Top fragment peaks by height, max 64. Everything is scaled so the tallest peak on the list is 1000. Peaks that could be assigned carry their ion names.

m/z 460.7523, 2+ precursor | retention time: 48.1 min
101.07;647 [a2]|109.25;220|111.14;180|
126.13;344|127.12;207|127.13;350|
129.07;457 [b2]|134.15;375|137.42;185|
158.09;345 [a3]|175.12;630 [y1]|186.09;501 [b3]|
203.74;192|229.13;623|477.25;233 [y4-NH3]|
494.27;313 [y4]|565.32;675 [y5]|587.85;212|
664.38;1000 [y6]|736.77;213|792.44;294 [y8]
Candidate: GAGAVAYGVR
Match probability: 0.99
Calculated mass: 919.4876 Da; Mass error: +2.7 ppm; Share of listed intensity explained: 62%; Backbone bonds with an ion: 6 of 9; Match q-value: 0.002; Protein: Prohibitin-2 (Phb2, O35129); Precursor neutral mass: 919.490 Da; Termini: one end was not made by the enzyme; Order not shown by the fragments: G1-A2, Y7-V9

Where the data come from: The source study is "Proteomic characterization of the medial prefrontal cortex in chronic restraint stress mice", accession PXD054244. The sample was prepared from Mus musculus. Conditions of this sample: material: medial prefrontal cortex. Protease: trypsin. Acquired on Orbitrap Fusion Lumos.